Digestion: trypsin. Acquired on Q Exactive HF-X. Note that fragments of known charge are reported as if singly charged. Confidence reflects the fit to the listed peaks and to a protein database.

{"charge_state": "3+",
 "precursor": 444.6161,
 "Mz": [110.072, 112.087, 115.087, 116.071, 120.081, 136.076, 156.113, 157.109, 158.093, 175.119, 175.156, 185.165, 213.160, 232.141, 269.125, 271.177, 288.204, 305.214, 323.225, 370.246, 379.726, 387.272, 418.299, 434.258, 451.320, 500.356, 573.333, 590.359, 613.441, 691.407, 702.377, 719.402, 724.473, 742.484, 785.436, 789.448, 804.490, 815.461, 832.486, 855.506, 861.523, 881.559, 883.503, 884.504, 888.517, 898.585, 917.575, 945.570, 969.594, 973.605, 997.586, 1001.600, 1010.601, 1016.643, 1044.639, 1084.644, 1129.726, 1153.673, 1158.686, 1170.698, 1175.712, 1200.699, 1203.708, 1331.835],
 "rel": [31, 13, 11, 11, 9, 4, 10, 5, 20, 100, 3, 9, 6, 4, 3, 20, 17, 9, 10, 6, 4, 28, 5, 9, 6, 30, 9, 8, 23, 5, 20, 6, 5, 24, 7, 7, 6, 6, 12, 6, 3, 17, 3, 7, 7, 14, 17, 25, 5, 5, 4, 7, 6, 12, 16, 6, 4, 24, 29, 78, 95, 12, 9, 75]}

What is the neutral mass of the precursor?
The value is 1330.826 Da, the product of (m/z − 1.00728) and 3.

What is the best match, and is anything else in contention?
1) (+304.21)-ERELIVLR (99%)

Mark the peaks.
112.087	R-NH3 immonium
157.109	y1-H2O
158.093	y1-NH3
175.119	y1
185.165	internal IV-CO
213.160	internal IV
271.177	y2-NH3
288.204	y2
305.214	whole tag
370.246	y3-NH3
387.272	y3
434.258	b1
500.356	y4
573.333	b2-NH3
590.359	b2
613.441	y5
691.407	a3
702.377	b3-NH3
719.402	b3
724.473	y6-H2O
742.484	y6
804.490	a4
815.461	b4-NH3
832.486	b4
881.559	y7-NH3
898.585	y7
917.575	a5
945.570	b5
1016.643	a6
1044.639	b6
1331.835	precursor

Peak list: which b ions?
b1, b2, b3, b4, b5 and b6.

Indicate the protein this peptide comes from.
Ankyrin-3 (ANK3, Q12955), residues 1074 to 1081.

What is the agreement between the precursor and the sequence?
Compared with the calculated m/z (444.6159), the error amounts to +0.6 ppm.

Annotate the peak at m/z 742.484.
m/z 742.484 is due to y6, that is, the last 6 residues (ELIVLR), charge 1+.